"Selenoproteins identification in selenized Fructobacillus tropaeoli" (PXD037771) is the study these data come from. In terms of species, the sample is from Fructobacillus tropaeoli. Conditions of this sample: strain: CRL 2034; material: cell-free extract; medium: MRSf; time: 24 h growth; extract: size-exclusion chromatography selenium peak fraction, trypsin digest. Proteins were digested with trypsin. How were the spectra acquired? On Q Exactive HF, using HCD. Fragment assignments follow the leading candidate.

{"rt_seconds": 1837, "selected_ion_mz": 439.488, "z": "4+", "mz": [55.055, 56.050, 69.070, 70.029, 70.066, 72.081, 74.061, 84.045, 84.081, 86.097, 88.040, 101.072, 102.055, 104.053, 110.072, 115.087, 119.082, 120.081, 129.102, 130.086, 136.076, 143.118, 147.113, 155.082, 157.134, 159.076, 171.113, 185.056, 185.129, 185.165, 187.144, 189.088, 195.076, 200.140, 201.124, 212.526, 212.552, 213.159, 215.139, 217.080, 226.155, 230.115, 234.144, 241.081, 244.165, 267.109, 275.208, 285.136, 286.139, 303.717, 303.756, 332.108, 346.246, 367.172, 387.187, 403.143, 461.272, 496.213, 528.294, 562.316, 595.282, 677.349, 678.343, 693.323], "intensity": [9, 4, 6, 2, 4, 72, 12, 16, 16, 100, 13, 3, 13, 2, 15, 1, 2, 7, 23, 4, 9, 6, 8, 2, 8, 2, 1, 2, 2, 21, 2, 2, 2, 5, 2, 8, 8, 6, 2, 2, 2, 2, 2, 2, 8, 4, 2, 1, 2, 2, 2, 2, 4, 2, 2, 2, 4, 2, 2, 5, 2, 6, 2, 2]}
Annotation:
ion	m/z
y1+	147.11
y1++	74.06
y2+	275.21
y3+	346.25
y4+	461.27
y5+	562.32
y6+	677.35
b2+	213.16
y1-H2O+	129.10
y1-NH3+	130.09
a2+	185.17
int(GI-CO)	143.12
int(TG)	159.08
int(GI)	171.11
int(LT-CO)	187.14
int(DT-CO)	189.09
int(AK)	200.14
int(VT)	201.12
int(LT)	215.14
int(DT)	217.08
int(TQ)	230.12
int(HE)	267.11
int(GID)	286.14
int(DTD)	332.11
int(TQH)	367.17
int(EVTG)	387.19
int(TQHE)	496.21
imm(V)	72.08
imm(E-H2O)	84.05
imm(K-NH3)	84.08
imm(L/I)	86.10
imm(D)	88.04
imm(Q)	101.07
imm(E)	102.06
imm(H)	110.07
Putative peptide: VLTQHEVTGIDTDAKK
ID confidence: very likely
Lower-ranked matches: none in contention
Mods: none; Molecular formula: C75H127N21O27; Calculated mass: 1753.9210 Da; Explained intensity: 78%; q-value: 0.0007; Observed mass: 1753.923 Da